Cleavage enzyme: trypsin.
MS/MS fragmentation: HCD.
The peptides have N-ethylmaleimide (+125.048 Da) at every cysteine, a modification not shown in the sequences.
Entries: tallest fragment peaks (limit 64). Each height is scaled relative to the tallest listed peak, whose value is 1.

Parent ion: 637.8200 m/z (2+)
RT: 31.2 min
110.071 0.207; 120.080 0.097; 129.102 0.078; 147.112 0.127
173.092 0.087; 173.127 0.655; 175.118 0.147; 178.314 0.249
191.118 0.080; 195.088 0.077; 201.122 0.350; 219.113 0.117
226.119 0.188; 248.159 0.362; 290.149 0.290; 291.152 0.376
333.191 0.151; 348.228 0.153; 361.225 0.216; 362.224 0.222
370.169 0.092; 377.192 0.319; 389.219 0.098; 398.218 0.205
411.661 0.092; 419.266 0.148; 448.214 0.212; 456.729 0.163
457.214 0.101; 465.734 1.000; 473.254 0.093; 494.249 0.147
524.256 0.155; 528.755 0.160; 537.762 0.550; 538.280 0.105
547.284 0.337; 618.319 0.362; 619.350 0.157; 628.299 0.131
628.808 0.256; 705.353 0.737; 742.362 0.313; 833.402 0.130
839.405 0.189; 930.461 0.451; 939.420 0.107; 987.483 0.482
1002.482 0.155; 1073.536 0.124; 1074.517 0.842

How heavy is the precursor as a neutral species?
1273.625 Da, obtained as 2 × (m/z − 1.00728).

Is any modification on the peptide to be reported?
No, none to report.

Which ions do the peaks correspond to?
175.12 = y1 | 333.19 = y3 | 448.21 = y4 | 547.28 = y5 | 618.32 = y6 | 705.35 = y7 | 833.40 = y8 | 930.46 = y9 | 465.73 = y9^2 | 987.48 = y10 | 494.25 = y10^2 | 1074.52 = y11 | 537.76 = y11^2 | 201.12 = b2 | 456.73 = y9-18^2 | 528.76 = y11-18^2 | 173.13 = a2 | 628.81 = precursor-18^2 | 226.12 = int PQ | 370.17 = int SGPQ

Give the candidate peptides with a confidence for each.
SLSGPQSAVDSAR, 0.99

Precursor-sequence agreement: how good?
The calculated m/z is 637.8204, so the error is -0.6 ppm.

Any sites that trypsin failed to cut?
There are none.